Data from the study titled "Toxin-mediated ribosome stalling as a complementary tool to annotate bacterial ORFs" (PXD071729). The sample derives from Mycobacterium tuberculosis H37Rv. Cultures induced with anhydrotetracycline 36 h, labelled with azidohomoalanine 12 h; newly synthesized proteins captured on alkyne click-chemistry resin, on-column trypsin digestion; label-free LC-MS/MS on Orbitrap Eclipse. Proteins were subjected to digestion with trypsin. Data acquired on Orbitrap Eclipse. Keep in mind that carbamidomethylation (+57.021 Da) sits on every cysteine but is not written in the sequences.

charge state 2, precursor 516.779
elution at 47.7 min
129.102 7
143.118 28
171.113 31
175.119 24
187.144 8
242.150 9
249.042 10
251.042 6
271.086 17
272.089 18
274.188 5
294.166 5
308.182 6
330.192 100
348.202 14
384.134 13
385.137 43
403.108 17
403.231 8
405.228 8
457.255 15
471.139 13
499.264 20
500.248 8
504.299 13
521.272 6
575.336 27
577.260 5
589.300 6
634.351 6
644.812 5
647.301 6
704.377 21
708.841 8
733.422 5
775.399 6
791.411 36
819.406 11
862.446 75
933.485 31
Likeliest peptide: VAASEAVMVR
Posterior probability: 0.99
Monoisotopic mass: 1031.5434 Da | Bonds covered: 9 of 9 | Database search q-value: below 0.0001 | Source protein: Conserved protein (Rv1864c, P95151) | Residues: 50-59 | Measured neutral mass: 1031.543 Da
Annotated peaks:
a2: 143.12
b2: 171.11
y1: 175.12
b3: 242.15
y2: 274.19
y3: 405.23
y4: 504.30
y5: 575.34
y6: 704.38
y7: 791.41
y8: 862.45
y9: 933.49